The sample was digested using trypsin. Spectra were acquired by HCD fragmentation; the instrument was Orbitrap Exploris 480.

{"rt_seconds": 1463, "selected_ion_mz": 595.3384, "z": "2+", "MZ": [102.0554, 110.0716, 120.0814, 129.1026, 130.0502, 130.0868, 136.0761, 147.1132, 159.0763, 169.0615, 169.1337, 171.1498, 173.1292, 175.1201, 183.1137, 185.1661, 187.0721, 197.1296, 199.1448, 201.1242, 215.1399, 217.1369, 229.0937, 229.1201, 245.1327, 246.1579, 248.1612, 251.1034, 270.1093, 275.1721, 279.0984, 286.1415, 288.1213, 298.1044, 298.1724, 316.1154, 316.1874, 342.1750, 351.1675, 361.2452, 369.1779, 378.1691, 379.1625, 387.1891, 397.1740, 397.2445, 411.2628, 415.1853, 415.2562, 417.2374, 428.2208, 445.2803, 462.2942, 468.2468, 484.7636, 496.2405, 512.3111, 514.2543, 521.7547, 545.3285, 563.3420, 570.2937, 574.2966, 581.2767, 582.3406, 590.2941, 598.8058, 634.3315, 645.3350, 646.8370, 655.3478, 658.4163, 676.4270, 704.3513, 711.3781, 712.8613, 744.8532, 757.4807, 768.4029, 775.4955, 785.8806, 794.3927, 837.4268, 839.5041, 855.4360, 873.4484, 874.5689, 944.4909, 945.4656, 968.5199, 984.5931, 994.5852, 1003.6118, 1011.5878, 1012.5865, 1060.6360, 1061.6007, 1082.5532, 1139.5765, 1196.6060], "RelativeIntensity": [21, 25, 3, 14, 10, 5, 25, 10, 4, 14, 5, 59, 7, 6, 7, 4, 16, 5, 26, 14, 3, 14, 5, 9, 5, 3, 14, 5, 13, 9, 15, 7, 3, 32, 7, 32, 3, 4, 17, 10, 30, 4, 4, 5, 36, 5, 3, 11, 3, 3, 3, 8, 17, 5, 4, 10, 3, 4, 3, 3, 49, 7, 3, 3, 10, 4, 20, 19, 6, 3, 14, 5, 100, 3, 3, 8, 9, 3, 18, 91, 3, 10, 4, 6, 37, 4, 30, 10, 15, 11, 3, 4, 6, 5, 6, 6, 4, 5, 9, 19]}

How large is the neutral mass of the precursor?
1188.662 Da, where the mass equals 2 times (m/z − 1.00728).

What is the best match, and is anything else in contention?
{"EGEVVITTLTK": "99%"}

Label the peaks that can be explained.
147.1132 is y1+; 248.1612 is y2+; 361.2452 is y3+; 462.2942 is y4+; 563.3420 is y5+; 676.4270 is y6+; 775.4955 is y7+; 874.5689 is y8+; 1003.6118 is y9+; 1060.6360 is y10+; 187.0721 is b2+; 316.1154 is b3+; 415.1853 is b4+; 514.2543 is b5+; 129.1026 is y1-H2O+; 130.0868 is y1-NH3+; 545.3285 is y5-H2O+; 658.4163 is y6-H2O+; 757.4807 is y7-H2O+; 169.0615 is b2-H2O+; 298.1044 is b3-H2O+; 397.1740 is b4-H2O+; 496.2405 is b5-H2O+; 102.0554 is a1+; 159.0763 is a2+; 288.1213 is a3+; 387.1891 is a4+; 171.1498 is internal-VV-CO; 197.1296 is internal-IT-H2O; 199.1448 is internal-VV; 201.1242 is internal-EV-CO; 215.1399 is internal-IT; 229.1201 is internal-EV; 286.1415 is internal-GEV; 316.1874 is internal-ITT; 415.2562 is internal-VITT; 417.2374 is internal-TTLT